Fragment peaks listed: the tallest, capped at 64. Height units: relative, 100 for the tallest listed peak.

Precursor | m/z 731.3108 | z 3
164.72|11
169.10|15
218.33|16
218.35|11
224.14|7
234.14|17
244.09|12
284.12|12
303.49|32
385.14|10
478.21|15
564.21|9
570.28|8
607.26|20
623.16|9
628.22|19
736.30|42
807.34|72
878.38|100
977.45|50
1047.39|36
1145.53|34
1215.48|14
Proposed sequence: EDSANEQSADPAVAAEEDESK (high)
Modified residues: none | Precursor mass error: +3.2 ppm | Explained intensity: 80% | Bonds covered: 8 of 20 | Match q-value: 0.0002 | Observed mass: 2190.911 Da | Residues the ladder does not order: E1-D10, P11-A12, D18-E19, S20-K21
Peak identities:
  169.10 internal PA
  234.14 y2
  244.09 internal NE
  284.12 internal ADP
  478.21 y4
  607.26 y5
  628.22 b6-H2O
  736.30 y6
  807.34 y7
  878.38 y8
  977.45 y9
  1047.39 b10
  1145.53 y11
  1215.48 b12

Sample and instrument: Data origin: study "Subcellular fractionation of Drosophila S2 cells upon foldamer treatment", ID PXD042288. Sample species: Drosophila melanogaster. The study examines how synthetic foldamers that mimic double-stranded DNA affect the chromatin-bound proteome, with a focus on interference with the origin recognition complex. Drosophila cells were grown with 10 µM foldamer or without foldamer for 48 h, then separated into subcellular fractions for proteomic comparison. Sample details: material: cultured cells; medium: Schneider's Drosophila medium; time: 48 h. The protease here was trypsin. The peptide ions were fragmented by HCD; the mass spectrometer was Q Exactive HF.